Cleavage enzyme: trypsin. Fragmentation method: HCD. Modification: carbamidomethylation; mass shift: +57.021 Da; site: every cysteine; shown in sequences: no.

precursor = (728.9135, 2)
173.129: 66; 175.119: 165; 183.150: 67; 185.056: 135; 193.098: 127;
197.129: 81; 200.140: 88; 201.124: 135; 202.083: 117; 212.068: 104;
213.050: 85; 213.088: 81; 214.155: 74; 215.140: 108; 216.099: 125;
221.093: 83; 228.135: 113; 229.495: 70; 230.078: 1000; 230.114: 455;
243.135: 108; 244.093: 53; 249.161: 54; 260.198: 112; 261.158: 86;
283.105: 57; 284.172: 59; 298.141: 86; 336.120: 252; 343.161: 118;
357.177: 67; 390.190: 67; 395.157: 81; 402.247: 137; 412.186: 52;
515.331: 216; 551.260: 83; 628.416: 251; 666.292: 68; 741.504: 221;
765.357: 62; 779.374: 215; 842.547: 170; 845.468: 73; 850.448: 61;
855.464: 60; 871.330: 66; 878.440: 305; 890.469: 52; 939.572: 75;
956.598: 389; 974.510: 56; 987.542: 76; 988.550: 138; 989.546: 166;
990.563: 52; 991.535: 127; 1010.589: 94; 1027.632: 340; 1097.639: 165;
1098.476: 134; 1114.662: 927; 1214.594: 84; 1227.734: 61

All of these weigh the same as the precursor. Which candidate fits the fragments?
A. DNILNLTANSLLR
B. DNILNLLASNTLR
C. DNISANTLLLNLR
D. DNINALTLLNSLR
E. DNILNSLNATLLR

Candidate C. Matches (b and y ions) = 6 for A, 5 for B, 12 for C, 6 for D and 5 for E.

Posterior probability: 0.99
Annotation: 230.078 = b2 | 1114.662 = y10 | 956.598 = y8 | 1027.632 = y9 | 628.416 = y5 | 741.504 = y6 | 515.331 = y4 | 842.547 = y7 | 175.119 = y1 | 1097.639 = y10-17 | 402.247 = y3 | 201.124 = internal IS | 216.099 = internal NT | 343.161 = b3 | 202.083 = a2 | 228.135 = internal NI | 215.140 = internal TL | 212.068 = b2-18 | 200.140 = internal NI-28 | 213.050 = b2-17 | 197.129 = internal TL-18 | 939.572 = y8-17 | 173.129 = internal IS-28 | 1227.734 = y11 | 412.186 = b4-18